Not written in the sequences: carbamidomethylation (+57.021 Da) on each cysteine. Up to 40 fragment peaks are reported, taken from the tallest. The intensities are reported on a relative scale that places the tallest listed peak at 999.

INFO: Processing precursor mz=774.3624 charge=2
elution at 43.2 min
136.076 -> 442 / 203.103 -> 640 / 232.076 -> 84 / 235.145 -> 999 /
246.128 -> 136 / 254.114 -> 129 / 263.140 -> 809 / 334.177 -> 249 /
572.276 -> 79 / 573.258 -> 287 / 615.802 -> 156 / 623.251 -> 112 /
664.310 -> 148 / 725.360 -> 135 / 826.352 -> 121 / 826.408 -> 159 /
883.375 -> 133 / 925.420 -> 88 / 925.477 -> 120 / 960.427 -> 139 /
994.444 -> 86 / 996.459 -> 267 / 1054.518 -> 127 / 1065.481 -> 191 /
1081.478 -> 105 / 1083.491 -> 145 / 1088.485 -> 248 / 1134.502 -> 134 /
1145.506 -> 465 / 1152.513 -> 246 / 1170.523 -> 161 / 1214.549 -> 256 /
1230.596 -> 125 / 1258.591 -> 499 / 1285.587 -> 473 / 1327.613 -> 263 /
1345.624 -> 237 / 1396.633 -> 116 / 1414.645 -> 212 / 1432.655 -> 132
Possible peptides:
- VYACEVTHQGLSSP	high, 99%
Mods: only the fixed ones; Monoisotopic mass: 1546.7086 Da; Mass error: +1.1 ppm; Intensity explained: 76%; Bonds covered: 12 of 13; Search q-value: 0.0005; Order not shown by the fragments: V1-Y2
Peak assignments: imm. Y (136.08), y2 (203.10), internal AC (232.08), a2 (235.15), b2 (263.14), b3 (334.18), b10(2+) (573.26), b5 (623.25), b12-H2O(2+) (664.31), y7 (725.36), y8 (826.41), y9 (925.48), b8 (960.43), y10 (1054.52), b9 (1088.49), b10 (1145.51), y11 (1214.55), a11 (1230.60), b11 (1258.59), y12 (1285.59), b12-H2O (1327.61), b12 (1345.62), b13-H2O (1414.65), b13 (1432.66)

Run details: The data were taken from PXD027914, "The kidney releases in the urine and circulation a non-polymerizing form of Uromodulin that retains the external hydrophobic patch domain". The material is from Homo sapiens. Experimental condition: method: Orbitrap Fusion Lumos, trypsin digest, EThcD. Digested with trypsin. The technique used to fragment the peptides was HCD.